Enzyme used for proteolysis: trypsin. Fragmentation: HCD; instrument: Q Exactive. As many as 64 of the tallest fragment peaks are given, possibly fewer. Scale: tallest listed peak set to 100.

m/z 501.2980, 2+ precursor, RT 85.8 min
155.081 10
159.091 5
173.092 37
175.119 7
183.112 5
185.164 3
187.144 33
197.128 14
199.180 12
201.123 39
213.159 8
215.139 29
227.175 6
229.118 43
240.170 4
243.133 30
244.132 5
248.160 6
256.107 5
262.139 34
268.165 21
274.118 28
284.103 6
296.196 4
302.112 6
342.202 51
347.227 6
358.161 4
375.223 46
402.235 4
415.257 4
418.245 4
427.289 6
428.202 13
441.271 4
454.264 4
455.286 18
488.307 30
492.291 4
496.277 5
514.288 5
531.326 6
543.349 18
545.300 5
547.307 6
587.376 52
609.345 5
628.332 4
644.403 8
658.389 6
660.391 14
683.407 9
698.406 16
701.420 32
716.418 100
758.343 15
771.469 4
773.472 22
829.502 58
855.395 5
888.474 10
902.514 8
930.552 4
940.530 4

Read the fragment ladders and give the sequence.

A precursor at m/z 501.2980 with charge 2+ means a neutral mass of 1000.581 Da.

We read the y series from the C-terminus, starting from water plus a proton (19.018):
y2 262.139: +243.121 = a gap (could be D + K, or R + S, in either order)
y3 375.223: +113.084 = L/I
y4 488.307: +113.084 = L/I
y5 587.376: +99.069 = V
y6 716.418: +129.042 = E
y7 829.502: +113.084 = L/I
y8 930.552: +101.050 = T
Delta mass, final y ion to intact peptide (MH+): 71.04 = A

The b ions, taken from the N-terminus, build up from a proton (1.007):
b2 173.092: +172.085 = a gap (could be A + T, in either order)
b? 514.288: +341.196 = a gap (residues unknown)

Combined: ATLEVLL<gap 243.121>. These steps give only the mass of each gap. Each L may be isoleucine.

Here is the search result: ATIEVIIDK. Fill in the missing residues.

243.121 Da is DK, whose residues add up to 243.122.
Whole peptide: calculated 1000.580 Da, measured 1000.581.

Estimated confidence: 0.99
Assignments: y2 262.139; y3 375.223; y4 488.307; y5 587.376; y6 716.418; y7 829.502; y7^2+ 415.257; y8 930.552; b2 173.092; b5 514.288; y2-H2O 244.132; y6-H2O 698.406; b2-H2O 155.081; b3-H2O 268.165; b5-H2O 496.277; precursor-H2O^2+ 492.291; internal-VI-CO 185.164; internal-TI-CO 187.144; internal-TI-H2O 197.128; internal-II-CO 199.180; internal-EV-CO 201.123; internal-VI 213.159; internal-TI 215.139; internal-II 227.175; internal-EV 229.118; internal-IE 243.133; internal-IEV 342.202; internal-VIID 441.271; internal-IEVI 455.286